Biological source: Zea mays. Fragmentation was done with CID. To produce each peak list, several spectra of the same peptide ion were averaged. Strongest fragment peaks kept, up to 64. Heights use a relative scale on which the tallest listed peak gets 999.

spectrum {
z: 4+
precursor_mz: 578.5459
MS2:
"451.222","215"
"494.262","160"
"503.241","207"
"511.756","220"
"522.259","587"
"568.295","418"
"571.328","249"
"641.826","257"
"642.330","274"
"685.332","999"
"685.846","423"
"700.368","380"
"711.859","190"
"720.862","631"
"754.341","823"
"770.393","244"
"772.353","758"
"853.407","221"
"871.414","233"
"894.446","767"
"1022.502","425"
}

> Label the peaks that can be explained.
571.328 y4
700.368 y5
894.446 y7
1022.502 y8
511.756 y8^2
568.295 y9^2
641.826 y10^2
720.862 y12^2
770.393 y13^2
451.222 b4
522.259 b5
772.353 b7
871.414 b8
503.241 y8-NH3^2
711.859 y12-H2O^2
754.341 b7-H2O
853.407 b8-H2O
494.262 a5
642.330 y10^2 iso1

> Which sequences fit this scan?
VHVDAYSVASFIQGHEWIPR (secure, 99%)

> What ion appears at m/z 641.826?
Peak at m/z 641.826, assigned y10^2: the last 10 residues (FIQGHEWIPR), charge 2+.

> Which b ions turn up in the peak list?
b4, b5, b7 and b8.

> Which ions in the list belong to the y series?
y4, y5, y7, y8, y9, y10, y12 and y13.